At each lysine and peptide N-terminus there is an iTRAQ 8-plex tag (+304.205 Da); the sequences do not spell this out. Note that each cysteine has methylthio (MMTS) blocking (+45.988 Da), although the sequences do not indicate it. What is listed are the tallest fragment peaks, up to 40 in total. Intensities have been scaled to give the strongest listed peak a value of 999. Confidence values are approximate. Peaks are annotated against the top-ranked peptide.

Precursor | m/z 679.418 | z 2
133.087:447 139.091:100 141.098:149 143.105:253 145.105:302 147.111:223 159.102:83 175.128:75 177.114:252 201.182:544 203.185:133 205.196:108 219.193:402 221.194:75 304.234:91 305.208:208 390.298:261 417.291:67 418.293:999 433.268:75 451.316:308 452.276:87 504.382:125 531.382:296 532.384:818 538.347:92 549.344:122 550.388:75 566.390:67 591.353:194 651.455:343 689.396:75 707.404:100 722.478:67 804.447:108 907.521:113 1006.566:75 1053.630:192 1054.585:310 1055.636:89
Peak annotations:
y1 +K	451.316
y2 +S	538.347
y4 +AI	722.478
b1 +L	418.293
b2 +M	549.344
b4 +SA	707.404
b6 +IS	907.521
b4-H2O	689.396
a1	390.298
Rank 1: LMSAISK
Assignment confidence: secure
Not ruled out: none
Modifications: only the fixed ones; Chemical formula: C46[13C]14H108N14[15N]2O16S; Calculated mass: 1356.8260 Da; Backbone bonds with an ion: 6 of 6; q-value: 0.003; Source protein: Fatty acid synthase (FASN, P49327); Residues: 1872-1878; Species: Homo sapiens; Residues whose order the peaks leave open: none

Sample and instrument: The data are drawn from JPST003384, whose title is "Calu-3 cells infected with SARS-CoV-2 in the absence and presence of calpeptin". This sample is of Homo sapiens origin. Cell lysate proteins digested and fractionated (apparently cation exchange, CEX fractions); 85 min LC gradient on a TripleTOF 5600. The sample: strain: Calu-3; material: cells. For digestion, trypsin was used. Which instrument? TripleTOF 5600.